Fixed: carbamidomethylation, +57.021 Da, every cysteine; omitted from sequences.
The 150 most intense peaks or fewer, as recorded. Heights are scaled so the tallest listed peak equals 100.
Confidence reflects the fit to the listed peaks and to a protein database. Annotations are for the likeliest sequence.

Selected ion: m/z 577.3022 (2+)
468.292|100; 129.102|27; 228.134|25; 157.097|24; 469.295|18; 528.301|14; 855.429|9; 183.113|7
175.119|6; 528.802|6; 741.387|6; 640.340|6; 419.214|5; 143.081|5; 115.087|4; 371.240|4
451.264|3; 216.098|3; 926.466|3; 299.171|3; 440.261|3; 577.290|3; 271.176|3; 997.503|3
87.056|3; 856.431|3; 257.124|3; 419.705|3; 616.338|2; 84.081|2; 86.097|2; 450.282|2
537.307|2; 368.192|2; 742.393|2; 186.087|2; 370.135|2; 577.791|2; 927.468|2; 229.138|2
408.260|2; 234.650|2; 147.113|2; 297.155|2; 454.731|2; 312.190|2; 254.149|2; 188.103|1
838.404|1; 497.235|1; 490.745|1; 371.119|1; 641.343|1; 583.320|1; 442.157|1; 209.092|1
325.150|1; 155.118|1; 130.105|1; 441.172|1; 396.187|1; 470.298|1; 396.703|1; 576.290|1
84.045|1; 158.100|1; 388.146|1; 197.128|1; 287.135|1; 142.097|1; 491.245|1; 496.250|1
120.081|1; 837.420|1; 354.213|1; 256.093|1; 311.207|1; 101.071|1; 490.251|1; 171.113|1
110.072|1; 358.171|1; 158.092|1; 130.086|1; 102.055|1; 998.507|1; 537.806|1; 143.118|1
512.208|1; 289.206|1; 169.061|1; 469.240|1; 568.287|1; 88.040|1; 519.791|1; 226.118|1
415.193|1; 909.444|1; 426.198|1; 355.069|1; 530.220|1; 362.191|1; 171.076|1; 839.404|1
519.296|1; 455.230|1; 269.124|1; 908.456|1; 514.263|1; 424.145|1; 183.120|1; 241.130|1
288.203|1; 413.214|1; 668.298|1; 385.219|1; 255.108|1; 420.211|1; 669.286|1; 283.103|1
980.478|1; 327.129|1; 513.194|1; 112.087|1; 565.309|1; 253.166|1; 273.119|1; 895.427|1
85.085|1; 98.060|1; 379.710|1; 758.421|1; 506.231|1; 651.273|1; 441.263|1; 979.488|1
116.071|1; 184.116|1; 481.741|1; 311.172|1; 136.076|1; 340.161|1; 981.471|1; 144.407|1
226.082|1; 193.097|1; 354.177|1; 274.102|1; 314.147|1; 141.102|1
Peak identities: 87.06 (imm(N)); 88.04 (imm(D)); 112.09 (imm(R-NH3)); 115.09 (int. AA-CO); 129.10 (a2); 130.11 (a2 isotope); 143.08 (int. AA); 143.12 (int. VA-CO); 157.10 (b2); 158.09 (y1-NH3); 158.10 (b2 isotope); 171.11 (int. VA); 175.12 (y1); 186.09 (int. AN); 188.10 (int. NT-CO); 197.13 (int. PV); 216.10 (int. NT); 228.13 (b3); 229.14 (b3 isotope); 255.11 (int. NTG-H2O); 256.09 (int. TGD-H2O); 257.12 (int. AAN); 269.12 (int. ANT-H2O); 271.18 (a4); 273.12 (int. NTG); 274.10 (int. TGD); 287.14 (int. ANT); 299.17 (b4); 354.21 (y3-NH3); 358.17 (int. AANT); 362.19 (y7-H2O++); 371.24 (y3); 385.22 (a5); 388.15 (int. NTGD); 396.19 (b5-NH3); 413.21 (b5); 419.21 (y8-H2O++); 419.71 (y8-NH3++); 450.28 (y4-H2O); 451.26 (y4-NH3); 454.73 (y9-H2O++); 455.23 (y9-H2O++ isotope); 468.29 (y4); 469.30 (y4 isotope); 470.30 (y4 2nd isotope); 490.25 (y10-H2O++); 490.75 (y10-NH3++); 491.25 (y10-NH3++ isotope); 496.25 (b6-H2O); 497.24 (b6-NH3); 514.26 (b6); 565.31 (y5-H2O); 583.32 (y5); 640.34 (y6); 641.34 (y6 isotope); 668.30 (b8-H2O); 669.29 (b8-NH3); 741.39 (y7); 742.39 (y7 isotope); 837.42 (y8-H2O); 838.40 (y8-NH3); 839.40 (y8-NH3 isotope); 855.43 (y8); 856.43 (y8 isotope); 908.46 (y9-H2O); 909.44 (y9-NH3); 926.47 (y9); 927.47 (y9 isotope); 979.49 (b11); 980.48 (y10-NH3); 997.50 (y10); 998.51 (y10 isotope)
Possible identities: {"GVAANTGDPPVR": 0.99}
Mods: none
Elemental formula: C48H80N16O17
Monoisotopic mass: 1152.5887 Da
Precursor error: +1.0 ppm
From protein: Talin 1 (TLN1, A0A671YKR0)
Location: 1143-1154
Protein's organism: Sparus aurata
Order not shown by the fragments: G1-V2, P10-V11

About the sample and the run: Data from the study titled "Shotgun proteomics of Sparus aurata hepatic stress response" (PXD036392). Taxonomy: Sparus aurata. Experimental condition: material: liver; trial: overcrowding; time: 54 days. Digestion: trypsin. The peptides were measured on Q Exactive.